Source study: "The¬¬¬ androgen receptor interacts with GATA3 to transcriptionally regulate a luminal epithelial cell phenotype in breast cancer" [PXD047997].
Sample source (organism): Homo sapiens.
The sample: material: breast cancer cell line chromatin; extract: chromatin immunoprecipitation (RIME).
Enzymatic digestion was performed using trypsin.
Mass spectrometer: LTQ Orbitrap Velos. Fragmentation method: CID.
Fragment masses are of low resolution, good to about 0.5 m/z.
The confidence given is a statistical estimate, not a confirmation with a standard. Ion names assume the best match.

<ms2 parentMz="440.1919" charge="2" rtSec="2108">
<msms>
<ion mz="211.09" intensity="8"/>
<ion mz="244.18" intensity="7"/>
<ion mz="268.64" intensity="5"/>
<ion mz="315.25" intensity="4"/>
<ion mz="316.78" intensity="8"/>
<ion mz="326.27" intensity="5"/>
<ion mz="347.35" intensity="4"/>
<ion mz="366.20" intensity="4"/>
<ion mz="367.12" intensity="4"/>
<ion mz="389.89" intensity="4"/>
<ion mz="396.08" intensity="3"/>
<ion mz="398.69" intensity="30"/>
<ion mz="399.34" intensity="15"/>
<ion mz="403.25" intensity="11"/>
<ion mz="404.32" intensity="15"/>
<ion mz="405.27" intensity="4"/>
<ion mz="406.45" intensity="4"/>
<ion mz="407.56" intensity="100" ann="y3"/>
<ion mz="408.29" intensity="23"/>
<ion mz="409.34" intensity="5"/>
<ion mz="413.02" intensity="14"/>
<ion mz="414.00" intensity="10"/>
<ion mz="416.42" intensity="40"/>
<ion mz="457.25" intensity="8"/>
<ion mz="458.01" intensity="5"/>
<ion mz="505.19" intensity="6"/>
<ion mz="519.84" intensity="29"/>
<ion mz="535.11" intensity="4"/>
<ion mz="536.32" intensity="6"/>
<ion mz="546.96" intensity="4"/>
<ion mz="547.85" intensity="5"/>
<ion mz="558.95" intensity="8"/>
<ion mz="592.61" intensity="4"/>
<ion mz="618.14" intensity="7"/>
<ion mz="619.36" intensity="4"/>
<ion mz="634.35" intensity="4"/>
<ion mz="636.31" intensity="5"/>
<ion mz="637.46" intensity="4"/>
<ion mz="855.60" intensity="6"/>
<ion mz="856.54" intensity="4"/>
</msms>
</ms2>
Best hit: EDDIEMK, favoured